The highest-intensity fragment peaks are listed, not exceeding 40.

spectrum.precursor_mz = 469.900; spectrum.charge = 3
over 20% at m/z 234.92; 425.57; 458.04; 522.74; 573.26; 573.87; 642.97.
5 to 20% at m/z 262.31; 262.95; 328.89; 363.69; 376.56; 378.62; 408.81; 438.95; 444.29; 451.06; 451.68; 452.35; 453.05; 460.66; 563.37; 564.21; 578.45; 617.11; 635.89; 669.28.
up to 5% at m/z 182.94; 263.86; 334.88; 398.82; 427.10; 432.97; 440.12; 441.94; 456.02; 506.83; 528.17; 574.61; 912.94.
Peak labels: 573.26 y10^2, 522.74 y9^2, 234.92 a2, 262.95 b2, 408.81 y7^2, 564.21 y10-18^2 or a5, 451.06 a4, 438.95 y4-18, 376.56 y10-18^3, 328.89 y3, 669.28 y6, 617.11 b11^2, 334.88 y6^2
Call: DFTDLFPDKGPR (confidence 95%)
Modified residues: none
Bonds covered: 6 of 11
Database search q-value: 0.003
Protein match: Dissimilatory sulfite reductase D family protein (Defa_28110, A0ABQ0EBZ1)
Location: 26-37
Species: Desulfovibrio falkowii
Neutral mass: 1406.678 Da
Residues whose order the peaks leave open: D1-F2, D4-L5, P7-K9, G10-P11

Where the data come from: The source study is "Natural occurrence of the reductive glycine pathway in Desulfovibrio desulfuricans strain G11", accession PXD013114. Source organism: Desulfovibrio falkowii. The proteins were cleaved with trypsin. MS2 spectra: CID, acquired on LTQ Orbitrap. The fragment scans are low resolution (about ±0.5 m/z).